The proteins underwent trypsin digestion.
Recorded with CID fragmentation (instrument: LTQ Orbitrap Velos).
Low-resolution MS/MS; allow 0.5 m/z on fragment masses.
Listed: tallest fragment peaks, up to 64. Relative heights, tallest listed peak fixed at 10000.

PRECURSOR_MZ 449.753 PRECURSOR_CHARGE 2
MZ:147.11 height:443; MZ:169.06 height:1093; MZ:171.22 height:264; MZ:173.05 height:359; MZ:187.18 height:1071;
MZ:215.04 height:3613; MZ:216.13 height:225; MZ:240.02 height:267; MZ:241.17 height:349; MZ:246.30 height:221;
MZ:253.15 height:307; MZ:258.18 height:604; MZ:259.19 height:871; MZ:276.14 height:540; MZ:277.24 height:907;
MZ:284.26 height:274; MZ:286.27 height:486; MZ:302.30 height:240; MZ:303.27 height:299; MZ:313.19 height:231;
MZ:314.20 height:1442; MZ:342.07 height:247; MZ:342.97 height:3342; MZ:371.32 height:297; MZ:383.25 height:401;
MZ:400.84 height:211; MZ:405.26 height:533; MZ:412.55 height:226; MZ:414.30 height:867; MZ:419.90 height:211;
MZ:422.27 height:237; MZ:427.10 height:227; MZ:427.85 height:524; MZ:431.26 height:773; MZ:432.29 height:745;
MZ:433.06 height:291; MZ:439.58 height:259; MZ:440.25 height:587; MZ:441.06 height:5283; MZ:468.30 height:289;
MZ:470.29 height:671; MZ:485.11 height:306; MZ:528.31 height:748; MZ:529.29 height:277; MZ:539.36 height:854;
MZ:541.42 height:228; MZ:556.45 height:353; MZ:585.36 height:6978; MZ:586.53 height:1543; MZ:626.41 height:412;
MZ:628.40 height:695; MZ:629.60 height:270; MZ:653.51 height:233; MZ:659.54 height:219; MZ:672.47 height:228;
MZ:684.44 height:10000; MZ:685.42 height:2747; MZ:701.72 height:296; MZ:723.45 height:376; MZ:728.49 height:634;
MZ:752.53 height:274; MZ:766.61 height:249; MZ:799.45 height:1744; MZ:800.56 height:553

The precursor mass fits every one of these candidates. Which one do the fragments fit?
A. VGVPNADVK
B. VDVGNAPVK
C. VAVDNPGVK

Candidate B.

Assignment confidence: confident, 99%
Assigned peaks: 684.44 y7, 585.36 y6, 441.06 precursor-H2O^2, 215.04 b2, 342.97 y7^2, 685.42 y7 isotope, 799.45 y8, 586.53 y6 isotope, 314.20 b3, 187.18 a2, 414.30 y4, 539.36 b6-NH3, 800.56 y8 isotope, 286.27 a3, 147.11 y1, 371.32 b4, 468.30 b5-NH3, 752.53 b8, 246.30 y2